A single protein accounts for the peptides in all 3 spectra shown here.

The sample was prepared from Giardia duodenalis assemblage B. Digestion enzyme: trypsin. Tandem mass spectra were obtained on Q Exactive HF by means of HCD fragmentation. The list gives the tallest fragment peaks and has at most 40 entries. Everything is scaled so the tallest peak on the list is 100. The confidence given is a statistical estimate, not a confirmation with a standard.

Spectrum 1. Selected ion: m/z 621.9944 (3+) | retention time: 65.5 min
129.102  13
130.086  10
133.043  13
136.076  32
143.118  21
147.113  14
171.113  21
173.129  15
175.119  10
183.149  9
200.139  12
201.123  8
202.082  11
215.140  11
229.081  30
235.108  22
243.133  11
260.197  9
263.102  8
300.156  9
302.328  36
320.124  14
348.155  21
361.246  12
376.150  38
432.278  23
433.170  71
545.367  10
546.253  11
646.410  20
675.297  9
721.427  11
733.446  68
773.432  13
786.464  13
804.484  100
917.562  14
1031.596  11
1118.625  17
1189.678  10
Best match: (ac)-ADFGLEASNIASTIATLK (prob. 0.99)
Peak assignments: 129.102 is y1-H2O, 130.086 is y1-NH3, 143.118 is internal GL-CO, 147.113 is y1, 171.113 is internal GL, 202.082 is internal SN, 215.140 is internal TI, 229.081 is b2, 235.108 is internal DF-CO, 243.133 is internal LE, 260.197 is y2, 263.102 is internal DF, 300.156 is internal GLE, 320.124 is internal DFG, 348.155 is a3, 361.246 is y3, 376.150 is b3, 432.278 is y4, 433.170 is b4, 545.367 is y5, 546.253 is b5, 646.410 is y6, 675.297 is b6, 733.446 is y7, 786.464 is y8-H2O, 804.484 is y8, 917.562 is y9, 1031.596 is y10, 1118.625 is y11, 1189.678 is y12

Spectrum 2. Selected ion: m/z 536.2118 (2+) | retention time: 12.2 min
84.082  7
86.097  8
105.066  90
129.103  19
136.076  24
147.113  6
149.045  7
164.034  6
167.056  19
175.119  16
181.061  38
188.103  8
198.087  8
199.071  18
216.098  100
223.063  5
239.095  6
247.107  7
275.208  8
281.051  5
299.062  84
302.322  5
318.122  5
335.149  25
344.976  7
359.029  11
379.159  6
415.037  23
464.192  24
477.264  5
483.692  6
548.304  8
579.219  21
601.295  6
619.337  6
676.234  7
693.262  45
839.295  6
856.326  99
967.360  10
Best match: SQYNDEC(cam)R (prob. 0.99)
Peak assignments: 136.076 is Y immonium, 175.119 is y1, 188.103 is a2, 198.087 is b2-H2O, 199.071 is b2-NH3, 216.098 is b2, 318.122 is y2-NH3, 335.149 is y2, 379.159 is b3, 464.192 is y3, 483.692 is y7-H2O²⁺, 579.219 is y4, 676.234 is y5-NH3, 693.262 is y5, 839.295 is y6-NH3, 856.326 is y6, 967.360 is y7-NH3
Probable second peptide in the scan: ERLDSAGDGSAASDKK, charge 3, m/z 536.26; its peaks: 147.113 is y1, 275.208 is y2, 477.264 is y4, 548.304 is y5, 601.295 is b5, 619.337 is y6

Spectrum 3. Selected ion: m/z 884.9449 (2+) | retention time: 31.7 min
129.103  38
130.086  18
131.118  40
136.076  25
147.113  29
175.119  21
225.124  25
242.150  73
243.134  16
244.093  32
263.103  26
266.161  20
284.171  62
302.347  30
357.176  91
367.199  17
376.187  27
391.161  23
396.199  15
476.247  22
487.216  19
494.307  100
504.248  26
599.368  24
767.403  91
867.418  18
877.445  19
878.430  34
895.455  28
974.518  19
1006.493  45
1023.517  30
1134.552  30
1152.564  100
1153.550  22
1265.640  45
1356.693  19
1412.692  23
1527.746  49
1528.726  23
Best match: LQDFLEQQGSEPIHK (prob. 0.99)
Peak assignments: 129.103 is y1-H2O, 130.086 is y1-NH3, 147.113 is y1, 225.124 is b2-NH3, 242.150 is b2, 243.134 is internal LE, 244.093 is internal QD, 263.103 is internal DF, 266.161 is y2-H2O, 284.171 is y2, 357.176 is b3, 376.187 is internal DFL, 391.161 is internal QDF, 476.247 is a4, 487.216 is b4-NH3, 494.307 is y4, 504.248 is b4, 767.403 is y7, 877.445 is y8-H2O, 878.430 is y8-NH3, 895.455 is y8, 1006.493 is y9-NH3, 1023.517 is y9, 1134.552 is y10-H2O, 1152.564 is y10, 1265.640 is y11, 1527.746 is y13

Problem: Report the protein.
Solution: UVR domain-containing protein (QR46_4358, A0A132NNK1).

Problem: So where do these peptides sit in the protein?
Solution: ADFGLEASNIASTIATLK (2-19), SQYNDECR (58-65), LQDFLEQQGSEPIHK (166-180).

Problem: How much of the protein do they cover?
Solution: 41 of 367 residues covered (11%).